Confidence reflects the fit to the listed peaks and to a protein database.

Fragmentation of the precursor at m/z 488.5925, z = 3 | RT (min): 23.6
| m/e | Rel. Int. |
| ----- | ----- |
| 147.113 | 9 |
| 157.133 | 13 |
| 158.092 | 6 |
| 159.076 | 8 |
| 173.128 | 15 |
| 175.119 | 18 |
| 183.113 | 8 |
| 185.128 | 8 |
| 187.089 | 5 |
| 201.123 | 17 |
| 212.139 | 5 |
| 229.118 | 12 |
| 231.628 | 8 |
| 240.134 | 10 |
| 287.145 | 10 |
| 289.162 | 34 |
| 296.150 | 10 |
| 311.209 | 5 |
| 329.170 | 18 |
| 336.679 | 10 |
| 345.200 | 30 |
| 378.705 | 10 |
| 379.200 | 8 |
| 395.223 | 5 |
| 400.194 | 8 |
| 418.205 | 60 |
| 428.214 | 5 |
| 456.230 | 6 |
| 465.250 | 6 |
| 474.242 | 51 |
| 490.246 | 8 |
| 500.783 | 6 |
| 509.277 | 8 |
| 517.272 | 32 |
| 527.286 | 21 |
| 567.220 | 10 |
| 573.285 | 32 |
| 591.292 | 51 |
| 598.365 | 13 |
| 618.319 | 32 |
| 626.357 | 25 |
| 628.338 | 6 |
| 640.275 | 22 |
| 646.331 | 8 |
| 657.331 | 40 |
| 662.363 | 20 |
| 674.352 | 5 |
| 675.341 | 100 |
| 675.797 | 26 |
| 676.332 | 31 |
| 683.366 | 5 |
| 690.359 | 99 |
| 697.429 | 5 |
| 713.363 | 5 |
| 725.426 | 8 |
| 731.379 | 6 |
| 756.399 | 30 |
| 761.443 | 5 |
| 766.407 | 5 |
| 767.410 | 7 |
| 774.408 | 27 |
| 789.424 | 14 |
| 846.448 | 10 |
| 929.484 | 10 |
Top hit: RM(ox)SVTVVGTVEGGR, 99%
Precursor error: -0.4 ppm; Cleavages seen: 9 of 13; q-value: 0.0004; Observed mass: 1462.756 Da; Order taken from the database: R1-V4
Assigned peaks: 675.34 -> y7+; 690.36 -> b6+; 418.21 -> y4+; 591.29 -> b5+; 657.33 -> y7-H2O+; 289.16 -> y3+; 573.29 -> b5-H2O+; 517.27 -> y5+; 618.32 -> y6+; 756.40 -> y8-H2O+; 774.41 -> y8+; 626.36 -> b6-CH4SO+; 662.36 -> a6+; 175.12 -> y1+; 329.17 -> y7-H2O++; 201.12 -> int(VT); 173.13 -> int(VT-CO); 789.42 -> b7+; 229.12 -> int(VE); 296.15 -> b5++; 378.71 -> y8-H2O++; 846.45 -> b8+; 287.15 -> b5-H2O++; 336.68 -> b6-H2O++; 929.48 -> b9-H2O+; 159.08 -> int(GT); 490.25 -> b4+; 400.19 -> y4-H2O+; 725.43 -> b7-CH4SO+; 183.11 -> int(VT-H2O); 158.09 -> y1-NH3+; 465.25 -> b9-H2O++; 187.09 -> b3-H2O++

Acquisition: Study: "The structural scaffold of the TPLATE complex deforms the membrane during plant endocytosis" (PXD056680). Sample origin: Arabidopsis thaliana. Proteins were cut into peptides with trypsin.